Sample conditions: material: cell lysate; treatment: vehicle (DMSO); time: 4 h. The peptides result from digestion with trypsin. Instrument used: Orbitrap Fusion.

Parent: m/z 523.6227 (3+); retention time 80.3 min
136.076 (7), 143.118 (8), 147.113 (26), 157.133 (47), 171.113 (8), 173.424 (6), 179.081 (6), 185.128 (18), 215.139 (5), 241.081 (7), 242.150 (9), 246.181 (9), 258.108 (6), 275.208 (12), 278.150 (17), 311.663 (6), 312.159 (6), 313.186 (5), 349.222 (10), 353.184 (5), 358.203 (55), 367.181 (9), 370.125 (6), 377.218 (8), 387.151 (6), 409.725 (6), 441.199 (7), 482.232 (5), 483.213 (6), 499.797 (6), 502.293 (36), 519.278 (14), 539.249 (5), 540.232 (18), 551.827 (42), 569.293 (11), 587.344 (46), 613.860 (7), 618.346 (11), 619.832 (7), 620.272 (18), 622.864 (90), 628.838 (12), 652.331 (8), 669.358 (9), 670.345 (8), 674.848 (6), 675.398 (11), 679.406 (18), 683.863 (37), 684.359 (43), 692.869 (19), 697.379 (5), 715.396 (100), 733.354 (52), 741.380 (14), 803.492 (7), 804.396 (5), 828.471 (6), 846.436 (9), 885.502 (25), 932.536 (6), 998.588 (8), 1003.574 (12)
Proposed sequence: ALQEELGLPVDEKK
Conf.: high, 99%
Modified residues: none | Error: +0.3 ppm | Explained intensity: 48% | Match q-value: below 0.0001 | Protein: Glycogen synthase (glgA, A0ABV1DE73) | Precursor neutral mass: 1567.846 Da | Stretches of unproven order: A1-L2, D11-E12
Fragment ions: 143.118 LG-CO internal, 147.113 y1, 157.133 a2, 171.113 LG internal, 185.128 b2, 242.150 LQ internal, 258.108 QE internal, 275.208 y2, 313.186 b3, 358.203 y6++, 387.151 QEE internal, 441.199 PVDE internal, 499.797 y9++, 519.278 y4, 569.293 PVDEK internal, 618.346 y5, 619.832 y11-H2O++, 628.838 y11++, 683.863 y12-H2O++, 684.359 b6, 692.869 y12++, 715.396 y6, 741.380 b7, 885.502 y8, 998.588 y9